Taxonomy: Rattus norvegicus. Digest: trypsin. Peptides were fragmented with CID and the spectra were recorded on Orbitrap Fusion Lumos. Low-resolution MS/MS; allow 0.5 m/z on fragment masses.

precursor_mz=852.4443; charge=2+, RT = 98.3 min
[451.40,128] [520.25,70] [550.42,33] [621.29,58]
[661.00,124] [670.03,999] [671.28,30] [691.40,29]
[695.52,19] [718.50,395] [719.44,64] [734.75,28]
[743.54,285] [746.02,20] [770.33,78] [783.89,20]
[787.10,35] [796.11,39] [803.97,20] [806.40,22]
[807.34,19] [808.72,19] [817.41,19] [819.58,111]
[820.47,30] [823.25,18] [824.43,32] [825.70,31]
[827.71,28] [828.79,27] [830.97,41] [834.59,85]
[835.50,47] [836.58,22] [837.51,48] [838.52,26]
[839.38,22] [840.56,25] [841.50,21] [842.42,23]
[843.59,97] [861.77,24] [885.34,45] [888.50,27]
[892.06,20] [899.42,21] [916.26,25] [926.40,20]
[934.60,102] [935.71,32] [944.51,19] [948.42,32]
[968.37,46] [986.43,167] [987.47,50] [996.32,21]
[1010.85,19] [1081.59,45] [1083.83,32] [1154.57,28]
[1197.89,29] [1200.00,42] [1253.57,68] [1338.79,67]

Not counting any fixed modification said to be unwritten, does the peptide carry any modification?
Yes. Present: carbamidomethylation on C5 and a TMTpro tag on K12.

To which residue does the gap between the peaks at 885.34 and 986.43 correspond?
A gap of 101.09 fits threonine (T), residue mass 101.05.

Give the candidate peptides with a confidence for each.
#1 AFFPC[Carbamidomethyl]FDTPAVK[TMTpro]	confident, 99%

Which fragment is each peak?
* 451.40 = y1
* 550.42 = y2
* 661.00 = y9-H2O^2+
* 670.03 = y9^2+
* 718.50 = y4
* 719.44 = y4 isotope
* 743.54 = y10^2+
* 770.33 = b6
* 819.58 = y5
* 820.47 = y5 isotope
* 843.59 = precursor-H2O^2+
* 885.34 = b7
* 934.60 = y6
* 935.71 = y6 isotope
* 968.37 = b8-H2O
* 986.43 = b8
* 987.47 = b8 isotope
* 1081.59 = y7
* 1154.57 = b10
* 1253.57 = b11
* 1338.79 = y9

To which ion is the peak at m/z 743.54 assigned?
mz=743.54; ion=y10^2+; description=the last 10 residues (FPCFDTPAVK), charge 2+

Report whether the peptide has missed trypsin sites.
Missed sites: 0.